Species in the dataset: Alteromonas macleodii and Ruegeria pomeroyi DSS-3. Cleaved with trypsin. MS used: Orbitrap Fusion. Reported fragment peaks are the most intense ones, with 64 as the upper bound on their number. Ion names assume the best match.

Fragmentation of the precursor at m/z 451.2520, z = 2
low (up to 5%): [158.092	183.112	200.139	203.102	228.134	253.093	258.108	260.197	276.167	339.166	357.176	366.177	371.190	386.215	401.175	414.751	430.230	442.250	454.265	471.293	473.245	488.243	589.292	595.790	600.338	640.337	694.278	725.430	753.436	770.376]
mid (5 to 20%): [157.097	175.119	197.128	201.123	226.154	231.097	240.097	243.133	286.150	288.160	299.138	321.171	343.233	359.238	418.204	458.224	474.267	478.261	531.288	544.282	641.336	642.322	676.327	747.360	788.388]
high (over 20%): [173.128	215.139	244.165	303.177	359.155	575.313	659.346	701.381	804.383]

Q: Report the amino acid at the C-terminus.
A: Lysine, symbol K.

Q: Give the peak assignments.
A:
173.128  a2
183.112  b2-18
201.123  b2
226.154  y2-18
244.165  y2
339.166  int. EQV-18
343.233  y3
357.176  int. EQV
359.155  int. TEQ
442.250  prec-18^2
454.265  y4-17
458.224  int. VTEQ
471.293  y4
600.338  y5
701.381  y6

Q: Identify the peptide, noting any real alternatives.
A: TVTEQVPK
Confidence: confident, 99%
Probably mixed in: LEQIDQR [z=2] - y1 175.119, b2 243.133, y2 303.177, b3 371.190, y3 418.204, y4 531.288, y5 659.346, y6 788.388